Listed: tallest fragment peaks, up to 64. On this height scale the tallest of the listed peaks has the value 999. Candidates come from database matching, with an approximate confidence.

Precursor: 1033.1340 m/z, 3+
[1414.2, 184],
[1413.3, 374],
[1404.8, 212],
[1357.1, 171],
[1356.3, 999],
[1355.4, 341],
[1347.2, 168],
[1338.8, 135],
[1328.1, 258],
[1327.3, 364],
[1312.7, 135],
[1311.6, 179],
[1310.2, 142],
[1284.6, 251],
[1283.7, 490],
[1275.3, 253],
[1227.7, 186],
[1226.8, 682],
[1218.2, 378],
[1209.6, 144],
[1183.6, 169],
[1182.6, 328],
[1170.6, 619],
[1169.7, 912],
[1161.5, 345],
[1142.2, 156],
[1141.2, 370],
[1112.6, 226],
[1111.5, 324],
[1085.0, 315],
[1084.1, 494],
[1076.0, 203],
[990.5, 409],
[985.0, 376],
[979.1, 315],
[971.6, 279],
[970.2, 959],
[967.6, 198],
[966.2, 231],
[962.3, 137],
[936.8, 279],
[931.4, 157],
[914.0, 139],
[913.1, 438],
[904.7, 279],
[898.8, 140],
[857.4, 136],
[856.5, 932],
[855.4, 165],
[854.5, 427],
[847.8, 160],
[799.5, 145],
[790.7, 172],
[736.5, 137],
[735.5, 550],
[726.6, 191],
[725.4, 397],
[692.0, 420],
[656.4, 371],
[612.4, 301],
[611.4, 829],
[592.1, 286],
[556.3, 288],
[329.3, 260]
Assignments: 329.3 -> y3 +PGR; 611.4 -> y6 +PGK; 725.4 -> y7 +N; 854.5 -> y8 +E; 967.6 -> y9 +I; 1111.5 -> y11 +GS; 556.3 -> y11 2+; 1182.6 -> y12 +A; 592.1 -> y12 2+; 1311.6 -> y13 +E; 656.4 -> y13 2+; 692.0 -> y14 2+ +A; 735.5 -> y15 2+ +S; 799.5 -> y16 2+ +Q; 856.5 -> y17 2+ +N; 913.1 -> y18 2+ +L; 970.2 -> y19 2+ +N; 1084.1 -> y21 2+ +NN; 1141.2 -> y22 2+ +N; 1169.7 -> y23 2+ +G; 1226.8 -> y24 2+ +N; 1283.7 -> y25 2+ +N; 1327.3 -> y26 2+ +S; 1355.4 -> y27 2+ +G; 1413.3 -> y28 2+ +N[Deamidated]; 971.6 -> y29 3+ +S; 990.5 -> y30 3+ +G; 931.4 -> b11; 612.4 -> y6 isotope; 726.6 -> y7 isotope; 855.4 -> y8 isotope; 1112.6 -> y11 isotope; 1183.6 -> y12 isotope; 1312.7 -> y13 isotope
Candidate peptides:
#1 AGGSN[Deamidated]GSNNGNNNNLNQSAEAGSIENPGKPGR: 0.55
#2 AGGSNGSNN[Deamidated]GNNNNLNQSAEAGSIENPGKPGR: 0.30
#3 AGGSNGSN[Deamidated]NGNNNNLNQSAEAGSIENPGKPGR: 0.05
Neutral mass: 3096.380 Da

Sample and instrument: The biological source of the sample is Drosophila melanogaster. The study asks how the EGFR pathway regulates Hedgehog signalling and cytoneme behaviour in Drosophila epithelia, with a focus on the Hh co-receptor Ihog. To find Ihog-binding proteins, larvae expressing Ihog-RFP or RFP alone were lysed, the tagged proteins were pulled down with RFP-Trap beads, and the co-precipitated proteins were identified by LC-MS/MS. Experimental condition: material: whole larvae; genotype: act-Gal4, Gal80ts > UAS-Ihog-RFP; treatment: RFP-Trap pull-down of Ihog-RFP; time: 18 h transgene expression; extract: RFP-Trap immunoprecipitate. The digest was prepared with trypsin. The peptide ions were fragmented by CID; the mass spectrometer was LTQ Orbitrap Velos. Fragment masses are of low resolution, good to about 0.5 m/z.